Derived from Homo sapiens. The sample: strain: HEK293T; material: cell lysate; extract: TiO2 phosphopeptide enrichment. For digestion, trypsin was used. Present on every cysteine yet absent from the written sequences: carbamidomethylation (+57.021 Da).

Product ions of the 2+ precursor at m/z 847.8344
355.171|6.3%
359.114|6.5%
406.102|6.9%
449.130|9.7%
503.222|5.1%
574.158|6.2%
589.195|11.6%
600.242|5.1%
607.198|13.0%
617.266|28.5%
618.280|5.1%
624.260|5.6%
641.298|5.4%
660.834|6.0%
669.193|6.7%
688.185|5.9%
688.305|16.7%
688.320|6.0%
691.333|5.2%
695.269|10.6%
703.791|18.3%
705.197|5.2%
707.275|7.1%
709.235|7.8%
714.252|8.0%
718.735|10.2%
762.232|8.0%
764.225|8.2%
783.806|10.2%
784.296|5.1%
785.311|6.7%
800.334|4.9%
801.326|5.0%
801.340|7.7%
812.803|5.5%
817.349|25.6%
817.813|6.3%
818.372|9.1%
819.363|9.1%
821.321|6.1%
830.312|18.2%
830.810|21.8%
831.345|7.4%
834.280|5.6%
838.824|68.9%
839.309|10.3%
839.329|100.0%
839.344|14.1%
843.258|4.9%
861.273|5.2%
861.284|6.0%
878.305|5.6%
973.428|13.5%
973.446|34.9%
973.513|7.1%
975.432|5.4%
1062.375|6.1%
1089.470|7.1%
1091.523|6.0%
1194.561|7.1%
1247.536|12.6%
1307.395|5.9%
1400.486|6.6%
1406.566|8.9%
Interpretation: QCCGTDGVEANY[Phospho]IK
Confidence in the match: firm
Chemical formula: C65H104N19O28PS2
Calculated mass: 1693.6477 Da
Precursor mass error: +3.8 ppm
Matched intensity: 55%
Cleavages seen: 9 of 13
Protein match: Splicing factor 3B subunit 1 (SF3B1, O75533)
Taxon: Homo sapiens
Neutral mass: 1693.654 Da
Ion assignments:
* 449.130 = b3
* 503.222 = y3
* 589.195 = b5-H2O
* 600.242 = y4-NH3
* 607.198 = b5
* 617.266 = y4
* 688.305 = y5
* 695.269 = y12-NH3++
* 703.791 = y12++
* 705.197 = b6-NH3
* 762.232 = b7-NH3
* 783.806 = y13++
* 800.334 = y6-NH3
* 817.349 = y6
* 838.824 = precursor-H2O++
* 839.309 = precursor-NH3++
* 839.329 = precursor-H2O++ isotope
* 861.284 = b8-NH3
* 878.305 = b8
* 973.446 = y8
* 1406.566 = y12